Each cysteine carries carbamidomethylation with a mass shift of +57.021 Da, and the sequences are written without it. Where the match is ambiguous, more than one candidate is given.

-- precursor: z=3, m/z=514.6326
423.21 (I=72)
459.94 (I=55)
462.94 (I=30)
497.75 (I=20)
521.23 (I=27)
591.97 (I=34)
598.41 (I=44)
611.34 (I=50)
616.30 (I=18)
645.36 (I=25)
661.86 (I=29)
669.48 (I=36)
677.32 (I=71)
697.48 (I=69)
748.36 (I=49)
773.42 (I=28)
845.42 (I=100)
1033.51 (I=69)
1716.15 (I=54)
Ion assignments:
ion	m/z
y5	521.23
y7	677.32
y8	748.36
y9	845.42
y9²⁺	423.21
b5	598.41
b6	697.48
a6	669.48
First choice: RISLKVPAGVDSGSR
Reliability: probable, 90%
Precursor error: +4.8 ppm
Explained intensity: 53%
Cleavages seen: 5 of 14
Order not shown by the fragments: R1-K5, G9-V10, D11-R15

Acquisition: The sample originates from Arabidopsis thaliana. The sample: material: rosette leaf, StrepTactin affinity eluate. Enzymatic digestion was performed using trypsin. The instrument in this experiment was Q Exactive.